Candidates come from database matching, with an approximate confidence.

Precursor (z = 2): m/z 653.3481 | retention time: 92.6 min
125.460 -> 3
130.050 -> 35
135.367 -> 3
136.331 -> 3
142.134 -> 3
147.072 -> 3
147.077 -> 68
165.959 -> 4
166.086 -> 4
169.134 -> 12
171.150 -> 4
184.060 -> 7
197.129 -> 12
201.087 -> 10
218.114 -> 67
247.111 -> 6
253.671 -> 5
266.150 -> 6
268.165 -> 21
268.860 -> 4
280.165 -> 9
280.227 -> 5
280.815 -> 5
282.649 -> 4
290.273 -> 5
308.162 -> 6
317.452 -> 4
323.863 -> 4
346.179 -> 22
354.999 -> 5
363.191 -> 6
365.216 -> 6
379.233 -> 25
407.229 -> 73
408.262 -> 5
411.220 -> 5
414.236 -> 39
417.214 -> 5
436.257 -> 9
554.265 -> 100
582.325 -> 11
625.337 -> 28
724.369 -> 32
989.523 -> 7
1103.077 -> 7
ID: [Gln->pyro-Glu]-QPVVM[Oxidation]VAPAPVAQ
P(correct): 0.99
Molecular formula: C59H96N14O17S
Monoisotopic mass: 1304.6799 Da
Mass error: +1.4 ppm
Explained intensity: 81%
Backbone bonds with an ion: 7 of 12
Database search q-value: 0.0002
Source protein: Light-harvesting protein (THSYN_31040, A0A2K8UIF9)
Residues: 72-84
Taxon: Candidatus Thiodictyon
Order not fixed by the main ion series: Q1-V3, V6-A7, P8-A9, P10-V11
Marked peaks:
y1+: 147.077
y2+: 218.114
y4+: 414.236
y6+: 582.325
b3+: 308.162
b4+: 407.229
b5+: 554.265
b7+: 724.369
y1-NH3+: 130.050
y2-NH3+: 201.087
a3+: 280.165
a4+: 379.233
internal PV-CO: 169.134
internal PV: 197.129
internal VM[Oxidation]: 247.111
internal PAP: 266.150
internal VAP: 268.165
internal VVM[Oxidation]: 346.179
internal PAPV: 365.216
internal VM[Oxidation]VA: 417.214
internal PAPVA: 436.257

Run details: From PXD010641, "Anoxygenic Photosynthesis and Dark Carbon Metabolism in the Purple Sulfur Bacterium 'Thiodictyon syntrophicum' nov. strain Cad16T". Sample organism: Candidatus Thiodictyon syntrophicum str. Cad16. Sample conditions: strain: Cad16T; genome: GCA_002813775.1; material: cells from in situ dialysis bag culture; medium: autotrophic Pfennig's medium II; setting: Lake Cadagno chemocline, in situ. Protease used: trypsin. Instrument = Q Exactive; fragmentation = HCD.